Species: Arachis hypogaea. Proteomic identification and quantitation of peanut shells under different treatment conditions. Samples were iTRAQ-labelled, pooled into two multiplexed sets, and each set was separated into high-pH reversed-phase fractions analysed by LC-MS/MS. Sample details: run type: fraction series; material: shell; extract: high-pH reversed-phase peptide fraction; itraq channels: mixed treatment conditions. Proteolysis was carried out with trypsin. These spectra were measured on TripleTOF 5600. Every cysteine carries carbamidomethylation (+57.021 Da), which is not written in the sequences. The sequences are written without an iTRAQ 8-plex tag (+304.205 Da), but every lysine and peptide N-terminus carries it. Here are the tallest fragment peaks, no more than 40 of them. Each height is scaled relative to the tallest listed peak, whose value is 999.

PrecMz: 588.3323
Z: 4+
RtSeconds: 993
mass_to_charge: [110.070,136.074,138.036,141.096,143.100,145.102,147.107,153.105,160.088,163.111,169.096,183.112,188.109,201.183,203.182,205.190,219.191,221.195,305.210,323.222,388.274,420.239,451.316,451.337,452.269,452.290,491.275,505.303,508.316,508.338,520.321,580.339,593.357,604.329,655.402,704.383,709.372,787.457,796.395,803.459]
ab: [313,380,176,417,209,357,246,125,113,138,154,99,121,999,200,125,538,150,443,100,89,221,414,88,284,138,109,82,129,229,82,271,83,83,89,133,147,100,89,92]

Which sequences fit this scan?
FQEPGKAEAEFGK
Probability correct: 99%
Lower-ranked matches: -

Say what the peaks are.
{"451.316": "y1", "508.338": "y2", "655.402": "y3", "452.290": "b1", "580.339": "b2", "709.372": "b3", "305.210": "whole tag"}

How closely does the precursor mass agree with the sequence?
The mass error is -4.1 ppm, as the calculated m/z is 588.3347.

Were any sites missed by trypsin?
1, C-terminal to K6.

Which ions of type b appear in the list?
b1, b2 and b3.